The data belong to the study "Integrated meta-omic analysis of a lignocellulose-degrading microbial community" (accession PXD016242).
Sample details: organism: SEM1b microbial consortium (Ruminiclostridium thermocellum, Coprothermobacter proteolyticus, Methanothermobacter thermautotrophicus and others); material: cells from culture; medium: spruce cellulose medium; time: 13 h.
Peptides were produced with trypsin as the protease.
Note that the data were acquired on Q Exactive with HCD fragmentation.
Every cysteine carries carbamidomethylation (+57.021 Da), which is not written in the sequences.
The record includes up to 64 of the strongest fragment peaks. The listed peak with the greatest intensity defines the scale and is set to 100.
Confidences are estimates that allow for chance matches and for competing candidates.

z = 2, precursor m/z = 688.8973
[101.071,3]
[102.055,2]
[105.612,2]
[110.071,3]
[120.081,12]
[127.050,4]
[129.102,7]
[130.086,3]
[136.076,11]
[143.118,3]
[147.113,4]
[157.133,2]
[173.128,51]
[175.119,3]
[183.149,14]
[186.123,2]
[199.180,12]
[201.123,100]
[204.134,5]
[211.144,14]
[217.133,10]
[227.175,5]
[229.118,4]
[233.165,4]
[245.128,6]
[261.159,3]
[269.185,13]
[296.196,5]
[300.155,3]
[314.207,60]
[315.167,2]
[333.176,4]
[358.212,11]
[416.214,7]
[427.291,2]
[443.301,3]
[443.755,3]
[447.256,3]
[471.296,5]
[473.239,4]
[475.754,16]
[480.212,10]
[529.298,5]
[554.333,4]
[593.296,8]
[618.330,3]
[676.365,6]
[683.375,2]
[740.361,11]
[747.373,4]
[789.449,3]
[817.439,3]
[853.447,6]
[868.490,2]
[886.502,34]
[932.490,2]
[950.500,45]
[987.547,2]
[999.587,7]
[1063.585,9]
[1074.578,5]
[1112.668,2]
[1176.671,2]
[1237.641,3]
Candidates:
1. SLILPLFLM[Oxidation]EGK (99%)
Modified residues: oxidation on M9; Theoretical neutral mass: 1375.7785 Da; Matched intensity: 84%; Backbone bonds with an ion: 10 of 11; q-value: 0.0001; Protein's organism: Acetivibrio thermocellus; Order not shown by the fragments: S1-L2
Peak assignments:
  102.055 imm E
  120.081 imm F
  129.102 y1-H2O
  130.086 y1-NH3
  147.113 y1
  173.128 a2
  183.149 LP-CO internal
  186.123 y2-H2O
  199.180 LI-CO internal
  201.123 b2
  204.134 y2
  211.144 LP internal
  227.175 LI internal
  233.165 LF-CO internal
  261.159 LF internal
  296.196 b3-H2O
  314.207 b3
  315.167 y3-H2O
  333.176 y3
  358.212 PLF internal
  416.214 y4-CH4SO
  427.291 b4
  443.755 y8-CH4SO^2
  471.296 LPLF internal
  475.754 y8^2
  480.212 y4
  529.298 y5-CH4SO
  593.296 y5
  618.330 PLFLM[Oxidation] internal
  676.365 y6-CH4SO
  740.361 y6
  747.373 PLFLM[Oxidation]E internal
  789.449 y7-CH4SO
  853.447 y7
  886.502 y8-CH4SO
  932.490 y8-H2O
  950.500 y8
  999.587 y9-CH4SO
  1063.585 y9
  1112.668 y10-CH4SO
  1176.671 y10